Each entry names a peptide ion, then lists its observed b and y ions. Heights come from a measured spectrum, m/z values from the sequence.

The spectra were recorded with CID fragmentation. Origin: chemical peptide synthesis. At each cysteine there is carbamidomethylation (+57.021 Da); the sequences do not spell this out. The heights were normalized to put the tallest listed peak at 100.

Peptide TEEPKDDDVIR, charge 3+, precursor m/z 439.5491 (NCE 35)
(175.119, 3) <y1>
(194.139, 1) <y3²⁺>
(231.098, 49) <b2>
(251.653, 1) <y4²⁺>
(288.203, 15) <y2>
(293.148, 1) <b5²⁺>
(309.166, 1) <y5²⁺>
(350.661, 2) <b6²⁺>
(360.140, 14) <b3>
(366.680, 1) <y6²⁺>
(387.271, 12) <y3>
(408.175, 4) <b7²⁺>
(430.727, 16) <y7²⁺>
(457.193, 1) <b4>
(465.688, 6) <b8²⁺>
(479.254, 85) <y8²⁺>
(502.298, 8) <y4>
(515.222, 3) <b9²⁺>
(543.775, 100) <y9²⁺>
(571.764, 2) <b10²⁺>
(585.288, 3) <b5>
(608.296, 24) <y10²⁺>
(617.325, 4) <y5>
(700.315, 2) <b6>
(732.352, 5) <y6>
(815.342, 1) <b7>
(860.447, 1) <y7>
(930.369, 2) <b8>
(957.500, 1) <y8>
(1029.437, 1) <b9>

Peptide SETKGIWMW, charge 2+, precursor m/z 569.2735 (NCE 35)
(205.097, 47) <y1>
(217.082, 12) <b2>
(252.127, 1) <b5²⁺>
(318.130, 13) <b3>
(336.138, 31) <y2>
(410.712, 1) <y6²⁺>
(446.225, 3) <b4>
(461.236, 2) <y7²⁺>
(467.229, 13) <b8²⁺>
(503.246, 5) <b5>
(522.217, 48) <y3>
(616.330, 63) <b6>
(635.301, 2) <y4>
(692.323, 6) <y5>
(802.409, 39) <b7>
(820.417, 7) <y6>
(921.465, 34) <y7>
(933.450, 100) <b8>
(1050.508, 1) <y8>

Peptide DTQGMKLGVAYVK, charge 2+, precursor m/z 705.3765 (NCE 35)
(217.082, 1) <b2>
(246.181, 9) <y2>
(331.152, 1) <b6²⁺>
(345.140, 1) <b3>
(375.231, 1) <y7²⁺>
(402.162, 11) <b4>
(409.245, 11) <y3>
(416.205, 1) <b8²⁺>
(439.279, 2) <y8²⁺>
(465.739, 1) <b9²⁺>
(480.282, 17) <y4>
(501.258, 3) <b10²⁺>
(533.202, 12) <b5>
(533.310, 12) <y10²⁺>
(579.350, 6) <y5>
(582.790, 3) <b11²⁺>
(597.339, 9) <y11²⁺>
(632.324, 9) <b12²⁺>
(636.372, 36) <y6>
(647.863, 100) <y12²⁺>
(661.297, 3) <b6>
(749.456, 36) <y7>
(774.381, 14) <b7>
(831.403, 3) <b8>
(877.551, 32) <y8>
(930.471, 9) <b9>
(1001.508, 20) <b10>
(1008.591, 12) <y9>
(1065.613, 38) <y10>
(1164.572, 22) <b11>
(1193.671, 3) <y11>
(1263.640, 18) <b12>

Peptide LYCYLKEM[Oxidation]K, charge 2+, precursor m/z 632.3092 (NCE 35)
(276.147, 3) <y4²⁺>
(277.155, 15) <b2>
(294.148, 21) <y2>
(332.689, 1) <y5²⁺>
(414.220, 1) <y6²⁺>
(421.217, 1) <b6²⁺>
(423.191, 11) <y3>
(437.185, 30) <b3>
(485.739, 10) <b7²⁺>
(494.236, 100) <y7²⁺>
(551.286, 29) <y4>
(575.767, 58) <y8²⁺>
(664.370, 25) <y5>
(713.333, 12) <b5>
(827.433, 49) <y6>
(841.428, 8) <b6>
(970.470, 48) <b7>
(987.464, 67) <y7>
(1117.506, 10) <b8>
(1150.527, 2) <y8>

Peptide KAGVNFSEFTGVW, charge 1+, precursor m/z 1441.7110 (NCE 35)
(462.235, 1) <y4>
(470.272, 3) <b5>
(609.303, 1) <y5>
(617.341, 14) <b6>
(704.373, 7) <b7>
(738.346, 1) <y6>
(825.378, 2) <y7>
(833.415, 21) <b8>
(972.446, 1) <y8>
(980.484, 23) <b9>
(1081.531, 25) <b10>
(1086.489, 2) <y9>
(1138.553, 12) <b11>
(1185.557, 6) <y10>
(1237.621, 100) <b12>
(1242.579, 1) <y11>
(1313.616, 1) <y12>

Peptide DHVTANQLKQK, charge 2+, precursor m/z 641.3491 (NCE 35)
(253.093, 26) <b2>
(275.171, 4) <y2>
(322.708, 2) <y5²⁺>
(352.162, 55) <b3>
(379.730, 5) <y6²⁺>
(403.266, 23) <y3>
(453.209, 7) <b4>
(465.772, 9) <y8²⁺>
(515.306, 24) <y9²⁺>
(516.350, 22) <y4>
(524.246, 17) <b5>
(583.836, 100) <y10²⁺>
(758.452, 20) <y6>
(766.348, 13) <b7>
(829.489, 18) <y7>
(879.432, 43) <b8>
(930.537, 54) <y8>
(1007.527, 25) <b9>
(1029.605, 51) <y9>
(1135.585, 4) <b10>

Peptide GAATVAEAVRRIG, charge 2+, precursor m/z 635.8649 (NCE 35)
(189.123, 1) <y2>
(200.103, 4) <b3>
(301.151, 12) <b4>
(336.219, 30) <y6²⁺>
(345.224, 21) <y3>
(400.219, 12) <b5>
(436.259, 6) <y8²⁺>
(463.756, 2) <b10²⁺>
(471.256, 5) <b6>
(485.793, 11) <y9²⁺>
(501.326, 5) <y4>
(536.317, 20) <y10²⁺>
(541.807, 100) <b11²⁺>
(571.836, 16) <y11²⁺>
(598.349, 40) <b12²⁺>
(600.299, 10) <b7>
(600.394, 10) <y5>
(607.354, 23) <y12²⁺>
(671.336, 41) <b8>
(671.431, 41) <y6>
(770.404, 4) <b9>
(800.474, 6) <y7>
(871.511, 13) <y8>
(926.505, 16) <b10>
(970.579, 5) <y9>
(1071.627, 2) <y10>
(1082.607, 1) <b11>
(1142.664, 1) <y11>

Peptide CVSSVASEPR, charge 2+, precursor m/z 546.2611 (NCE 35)
(175.119, 2) <y1>
(260.106, 25) <b2>
(272.172, 25) <y2>
(347.138, 11) <b3>
(373.196, 1) <y7²⁺>
(401.214, 12) <y3>
(434.170, 3) <b4>
(466.246, 1) <y9²⁺>
(488.246, 27) <y4>
(533.239, 16) <b5>
(559.283, 67) <y5>
(604.276, 8) <b6>
(658.352, 12) <y6>
(691.308, 4) <b7>
(745.384, 17) <y7>
(820.351, 8) <b8>
(832.416, 100) <y8>
(917.403, 1) <b9>
(931.484, 1) <y9>

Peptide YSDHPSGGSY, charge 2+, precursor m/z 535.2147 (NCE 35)
(182.081, 44) <y1>
(251.103, 14) <b2>
(269.113, 21) <y2>
(326.135, 2) <y3>
(344.140, 1) <b6²⁺>
(352.654, 1) <y7²⁺>
(366.130, 5) <b3>
(383.156, 3) <y4>
(401.162, 2) <b8²⁺>
(410.167, 1) <y8²⁺>
(444.678, 26) <b9²⁺>
(453.683, 7) <y9²⁺>
(470.188, 5) <y5>
(503.188, 94) <b4>
(567.241, 71) <y6>
(600.241, 4) <b5>
(687.273, 14) <b6>
(704.300, 10) <y7>
(744.295, 11) <b7>
(801.316, 39) <b8>
(819.327, 25) <y8>
(888.348, 100) <b9>
(906.359, 23) <y9>

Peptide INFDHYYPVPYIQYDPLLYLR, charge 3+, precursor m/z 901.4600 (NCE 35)
(288.203, 3) <y2>
(314.148, 1) <b5²⁺>
(339.221, 1) <y5²⁺>
(375.203, 1) <b3>
(387.747, 2) <y6²⁺>
(445.261, 2) <y7²⁺>
(451.266, 8) <y3>
(477.211, 2) <b7²⁺>
(490.230, 2) <b4>
(525.738, 4) <b8²⁺>
(526.792, 1) <y8²⁺>
(564.350, 5) <y4>
(575.272, 4) <b9²⁺>
(590.822, 4) <y9²⁺>
(623.798, 4) <b10²⁺>
(627.289, 3) <b5>
(647.364, 6) <y10²⁺>
(677.434, 3) <y5>
(705.330, 19) <b11²⁺>
(761.872, 14) <b12²⁺>
(774.487, 21) <y6>
(777.422, 100) <y12²⁺>
(790.352, 7) <b6>
(825.901, 31) <b13²⁺>
(826.956, 13) <y13²⁺>
(875.482, 13) <y14²⁺>
(889.514, 27) <y7>
(907.433, 1) <b14²⁺>
(953.415, 11) <b7>
(957.014, 3) <y15²⁺>
(964.946, 6) <b15²⁺>
(1013.473, 3) <b16²⁺>
(1038.546, 3) <y16²⁺>
(1050.468, 3) <b8>
(1052.578, 35) <y8>
(1070.015, 6) <b17²⁺>
(1149.536, 65) <b9>
(1164.589, 1) <y18²⁺>
(1180.636, 24) <y9>
(1208.088, 13) <b19²⁺>
(1246.589, 3) <b10>
(1293.720, 4) <y10>
(1295.144, 4) <y20²⁺>
(1409.652, 7) <b11>
(1456.783, 2) <y11>
(1522.737, 3) <b12>
(1553.836, 3) <y12>
(1650.795, 1) <b13>
(1652.905, 1) <y13>
(1813.858, 1) <b14>
(1928.885, 1) <b15>

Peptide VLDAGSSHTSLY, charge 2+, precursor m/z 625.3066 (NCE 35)
(182.081, 14) <y1>
(213.160, 17) <b2>
(295.165, 23) <y2>
(328.187, 19) <b3>
(354.172, 2) <y6²⁺>
(382.197, 2) <y3>
(397.688, 1) <y7²⁺>
(399.224, 16) <b4>
(426.198, 3) <y8²⁺>
(434.712, 1) <b9²⁺>
(456.245, 9) <b5>
(461.717, 3) <y9²⁺>
(478.228, 18) <b10²⁺>
(483.245, 6) <y4>
(519.230, 11) <y10²⁺>
(534.770, 86) <b11²⁺>
(543.277, 8) <b6>
(575.772, 8) <y11²⁺>
(620.304, 1) <y5>
(707.336, 14) <y6>
(767.368, 13) <b8>
(794.368, 17) <y7>
(851.389, 50) <y8>
(868.416, 7) <b9>
(922.427, 25) <y9>
(955.448, 54) <b10>
(1037.453, 100) <y10>
(1068.532, 90) <b11>
(1150.537, 1) <y11>

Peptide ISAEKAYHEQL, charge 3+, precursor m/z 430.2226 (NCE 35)
(132.102, 4) <y1>
(201.123, 13) <b2>
(260.160, 1) <y2>
(265.153, 1) <b5²⁺>
(272.160, 6) <b3>
(345.166, 2) <y5²⁺>
(380.685, 3) <y6²⁺>
(382.203, 1) <b7²⁺>
(389.203, 2) <y3>
(401.203, 3) <b4>
(444.732, 2) <y7²⁺>
(450.732, 2) <b8²⁺>
(509.254, 3) <y8²⁺>
(515.254, 20) <b9²⁺>
(526.262, 2) <y4>
(529.298, 1) <b5>
(544.772, 61) <y9²⁺>
(579.283, 64) <b10²⁺>
(588.288, 100) <y10²⁺>
(600.335, 1) <b6>
(689.325, 1) <y5>
(760.362, 1) <y6>
(763.398, 1) <b7>
(888.457, 1) <y7>
(900.457, 1) <b8>
(1017.500, 1) <y8>
(1029.500, 1) <b9>

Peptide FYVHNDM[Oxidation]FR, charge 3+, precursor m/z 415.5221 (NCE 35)
(161.597, 1) <y2²⁺>
(175.119, 4) <y1>
(235.115, 2) <y3²⁺>
(274.137, 6) <b4²⁺>
(292.628, 2) <y4²⁺>
(311.139, 36) <b2>
(322.187, 8) <y2>
(331.158, 4) <b5²⁺>
(349.650, 10) <y5²⁺>
(388.672, 12) <b6²⁺>
(467.714, 5) <y7²⁺>
(535.724, 1) <b8²⁺>
(547.266, 5) <b4>
(549.245, 100) <y8²⁺>
(584.250, 8) <y4>
(661.309, 4) <b5>
(698.293, 22) <y5>
(776.336, 1) <b6>
(835.352, 2) <y6>
(923.372, 1) <b7>
(1070.440, 1) <b8>